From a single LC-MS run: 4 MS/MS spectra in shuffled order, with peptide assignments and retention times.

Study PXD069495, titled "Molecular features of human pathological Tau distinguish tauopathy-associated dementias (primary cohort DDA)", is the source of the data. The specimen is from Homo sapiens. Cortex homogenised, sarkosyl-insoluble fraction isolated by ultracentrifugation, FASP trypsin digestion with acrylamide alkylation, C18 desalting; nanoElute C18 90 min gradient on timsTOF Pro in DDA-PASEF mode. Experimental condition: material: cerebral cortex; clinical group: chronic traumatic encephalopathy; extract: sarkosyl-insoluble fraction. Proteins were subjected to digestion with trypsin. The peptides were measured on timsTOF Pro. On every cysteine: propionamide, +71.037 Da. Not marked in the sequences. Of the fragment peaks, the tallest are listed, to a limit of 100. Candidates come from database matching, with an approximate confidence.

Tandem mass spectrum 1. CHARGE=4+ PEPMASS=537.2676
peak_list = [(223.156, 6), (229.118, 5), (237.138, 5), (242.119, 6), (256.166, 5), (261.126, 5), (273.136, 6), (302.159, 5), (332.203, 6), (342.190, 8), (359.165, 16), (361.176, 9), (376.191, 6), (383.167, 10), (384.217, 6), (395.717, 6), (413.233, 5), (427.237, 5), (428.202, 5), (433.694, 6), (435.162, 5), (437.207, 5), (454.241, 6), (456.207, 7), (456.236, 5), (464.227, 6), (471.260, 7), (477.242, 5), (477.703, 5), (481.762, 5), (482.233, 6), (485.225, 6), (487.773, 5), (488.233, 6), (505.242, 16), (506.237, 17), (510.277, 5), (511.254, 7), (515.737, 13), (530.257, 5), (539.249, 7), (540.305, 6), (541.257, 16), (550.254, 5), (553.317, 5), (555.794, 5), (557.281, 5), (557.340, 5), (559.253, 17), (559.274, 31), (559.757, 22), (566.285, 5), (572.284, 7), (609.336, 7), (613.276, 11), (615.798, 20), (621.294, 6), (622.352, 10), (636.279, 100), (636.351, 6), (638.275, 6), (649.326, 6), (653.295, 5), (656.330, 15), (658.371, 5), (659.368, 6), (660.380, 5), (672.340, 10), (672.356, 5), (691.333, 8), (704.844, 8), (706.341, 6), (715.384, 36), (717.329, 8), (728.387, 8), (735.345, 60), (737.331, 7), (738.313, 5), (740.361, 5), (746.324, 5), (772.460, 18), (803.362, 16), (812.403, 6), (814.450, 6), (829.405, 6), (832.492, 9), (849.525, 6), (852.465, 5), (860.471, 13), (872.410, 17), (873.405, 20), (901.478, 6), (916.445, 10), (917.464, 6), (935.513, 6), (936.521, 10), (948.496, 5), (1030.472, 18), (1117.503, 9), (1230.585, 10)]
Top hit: SLDKDPM[+15.9949]LLSGTHVMEGSGR
Confidence in the match: near certain
Fragment matches: {"229.118": "internal LD", "261.126": "internal M[+15.9949]L", "359.165": "y4-NH3", "376.191": "y4", "383.167": "internal SGTH", "456.207": "internal DKDP", "471.260": "internal PM[+15.9949]LL", "505.242": "y5", "515.737": "y10^2", "541.257": "b5-H2O", "550.254": "y11-H2O^2", "559.253": "y11^2", "559.274": "b5", "559.757": "y11^2 isotope", "615.798": "y12^2", "636.279": "y6", "656.330": "b6", "672.340": "y13^2", "706.341": "b13^2", "717.329": "y7-H2O", "735.345": "y7", "737.331": "y14-NH3^2", "803.362": "b7", "812.403": "b15-H2O^2", "872.410": "y8", "916.445": "b8", "1030.472": "y10", "1117.503": "y11", "1230.585": "y12"}
Eluted at 44.7 min

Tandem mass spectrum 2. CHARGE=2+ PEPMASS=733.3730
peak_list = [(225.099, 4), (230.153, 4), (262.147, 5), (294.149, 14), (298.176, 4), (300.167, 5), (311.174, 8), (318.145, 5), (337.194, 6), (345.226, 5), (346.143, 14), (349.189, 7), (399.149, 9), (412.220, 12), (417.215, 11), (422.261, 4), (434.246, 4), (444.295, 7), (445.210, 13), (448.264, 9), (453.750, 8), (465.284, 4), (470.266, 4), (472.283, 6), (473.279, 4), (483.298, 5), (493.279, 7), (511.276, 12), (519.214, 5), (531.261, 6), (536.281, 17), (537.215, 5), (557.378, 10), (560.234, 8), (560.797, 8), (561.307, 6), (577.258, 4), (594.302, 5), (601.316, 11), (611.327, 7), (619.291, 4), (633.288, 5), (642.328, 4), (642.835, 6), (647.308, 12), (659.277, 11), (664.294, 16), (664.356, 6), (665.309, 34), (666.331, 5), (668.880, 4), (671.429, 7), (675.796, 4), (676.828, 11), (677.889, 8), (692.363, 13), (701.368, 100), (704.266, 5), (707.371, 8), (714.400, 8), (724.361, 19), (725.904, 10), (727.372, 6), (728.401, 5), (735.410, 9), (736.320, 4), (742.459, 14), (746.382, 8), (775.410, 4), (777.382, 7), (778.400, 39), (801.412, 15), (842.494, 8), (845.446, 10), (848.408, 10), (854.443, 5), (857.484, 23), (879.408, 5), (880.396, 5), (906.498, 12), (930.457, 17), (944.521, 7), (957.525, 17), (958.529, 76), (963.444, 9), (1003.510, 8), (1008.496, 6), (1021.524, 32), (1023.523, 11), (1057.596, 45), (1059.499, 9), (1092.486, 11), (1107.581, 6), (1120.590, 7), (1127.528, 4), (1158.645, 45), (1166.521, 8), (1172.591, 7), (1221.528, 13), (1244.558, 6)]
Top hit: [-17.0265]-QAYVDKLEELM[+15.9949]K
Confidence in the match: near certain
Fragment matches: {"294.149": "y2", "318.145": "a3", "346.143": "b3", "417.215": "a4", "445.210": "b4", "453.750": "y7^2", "519.214": "internal EELM[+15.9949]", "536.281": "y4", "560.234": "b5", "560.797": "y9^2", "601.316": "y5-CH4SO", "642.328": "y10^2", "642.835": "y10^2 isotope", "647.308": "y5-H2O", "665.309": "y5", "701.368": "precursor-CH4SO^2", "714.400": "y6-CH4SO", "724.361": "precursor-H2O^2", "778.400": "y6", "801.412": "b7", "842.494": "y7-CH4SO", "906.498": "y7", "930.457": "b8", "957.525": "y8-CH4SO", "1003.510": "y8-H2O", "1021.524": "y8", "1059.499": "b9", "1120.590": "y9", "1172.591": "b10"}
Likely co-fragmented peptide: VFEEDALSWEDK (2+, m/z 734.34): y4 577.258, y5 664.294, y6 777.382, y8 963.444, y9 1092.486, y10 1221.528
Eluted at 62.9 min

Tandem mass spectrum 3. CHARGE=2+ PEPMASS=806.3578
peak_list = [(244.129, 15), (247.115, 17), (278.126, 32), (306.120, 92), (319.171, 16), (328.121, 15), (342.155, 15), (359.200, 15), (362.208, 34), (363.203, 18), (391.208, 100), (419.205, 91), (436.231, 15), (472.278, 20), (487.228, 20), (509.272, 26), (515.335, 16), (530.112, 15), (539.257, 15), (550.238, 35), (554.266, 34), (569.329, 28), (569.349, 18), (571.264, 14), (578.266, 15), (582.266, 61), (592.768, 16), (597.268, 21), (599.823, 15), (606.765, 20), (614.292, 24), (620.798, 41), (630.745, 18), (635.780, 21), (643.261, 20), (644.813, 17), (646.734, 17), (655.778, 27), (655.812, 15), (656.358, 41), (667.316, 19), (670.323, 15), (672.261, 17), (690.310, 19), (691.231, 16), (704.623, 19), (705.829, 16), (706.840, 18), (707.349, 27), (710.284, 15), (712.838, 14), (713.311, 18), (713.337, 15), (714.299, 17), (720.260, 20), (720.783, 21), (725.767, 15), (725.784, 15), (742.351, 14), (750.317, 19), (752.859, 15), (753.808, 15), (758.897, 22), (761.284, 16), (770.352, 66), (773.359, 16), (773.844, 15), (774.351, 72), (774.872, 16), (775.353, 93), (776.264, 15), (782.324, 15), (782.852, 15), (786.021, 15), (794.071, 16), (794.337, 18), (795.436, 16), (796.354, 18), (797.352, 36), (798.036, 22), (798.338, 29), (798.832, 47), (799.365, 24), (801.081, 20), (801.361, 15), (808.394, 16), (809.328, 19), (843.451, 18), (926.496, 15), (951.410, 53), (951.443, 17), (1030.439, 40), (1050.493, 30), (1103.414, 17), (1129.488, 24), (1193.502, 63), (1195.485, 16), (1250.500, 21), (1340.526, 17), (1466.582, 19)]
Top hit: [-17.0265]-QGHIYMEM[+15.9949]NFTNK
Confidence in the match: near certain
Fragment matches: {"244.129": "y2-NH3", "278.126": "a3", "306.120": "b3", "362.208": "y3", "391.208": "a4", "419.205": "b4", "509.272": "y4", "582.266": "b5", "713.311": "b6", "770.352": "y6", "774.351": "precursor-CH4SO^2", "797.352": "precursor-H2O^2", "1030.439": "y8", "1103.414": "b9", "1193.502": "y9", "1250.500": "b10"}
Eluted at 46.6 min

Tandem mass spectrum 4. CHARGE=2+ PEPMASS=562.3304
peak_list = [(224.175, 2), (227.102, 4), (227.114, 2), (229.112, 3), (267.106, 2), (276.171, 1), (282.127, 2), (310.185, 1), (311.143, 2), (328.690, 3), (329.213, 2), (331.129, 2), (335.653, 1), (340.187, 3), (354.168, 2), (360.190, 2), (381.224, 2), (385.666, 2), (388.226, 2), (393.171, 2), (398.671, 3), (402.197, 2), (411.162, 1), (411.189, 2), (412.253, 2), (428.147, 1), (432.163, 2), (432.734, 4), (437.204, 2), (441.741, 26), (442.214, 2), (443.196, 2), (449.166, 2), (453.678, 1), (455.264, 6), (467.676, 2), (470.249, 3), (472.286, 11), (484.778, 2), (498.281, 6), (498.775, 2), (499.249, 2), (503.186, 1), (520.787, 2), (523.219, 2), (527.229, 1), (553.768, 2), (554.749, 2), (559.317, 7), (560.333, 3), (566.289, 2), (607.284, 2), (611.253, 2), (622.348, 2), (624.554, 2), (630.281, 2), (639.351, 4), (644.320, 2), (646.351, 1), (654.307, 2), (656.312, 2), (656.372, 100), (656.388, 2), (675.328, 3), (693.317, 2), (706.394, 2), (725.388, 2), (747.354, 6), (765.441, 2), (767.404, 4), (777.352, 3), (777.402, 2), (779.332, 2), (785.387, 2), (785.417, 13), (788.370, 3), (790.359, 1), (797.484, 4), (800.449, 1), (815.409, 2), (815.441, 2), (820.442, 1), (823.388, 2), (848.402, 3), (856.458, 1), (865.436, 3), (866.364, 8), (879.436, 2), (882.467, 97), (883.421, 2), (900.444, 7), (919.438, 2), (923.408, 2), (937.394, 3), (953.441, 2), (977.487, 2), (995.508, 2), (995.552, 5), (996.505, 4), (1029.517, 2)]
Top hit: KIPEPSPVTR
Confidence in the match: near certain
Fragment matches: {"224.175": "b2-H2O", "227.102": "internal PE", "276.171": "y2", "328.690": "y6^2", "340.187": "internal IPE", "411.189": "internal PEPS", "432.734": "y8-H2O^2", "441.741": "y8^2", "455.264": "y4-NH3", "472.286": "y4", "498.281": "y9^2", "559.317": "y5", "639.351": "y6-NH3", "656.372": "y6", "767.404": "y7-H2O", "785.417": "y7", "865.436": "y8-NH3", "882.467": "y8", "995.552": "y9"}
Likely co-fragmented peptide: KGTDELYAVK (2+, m/z 562.31): b4 402.197, b6 644.320, b9 977.487, y9 995.508
Eluted at 22.2 min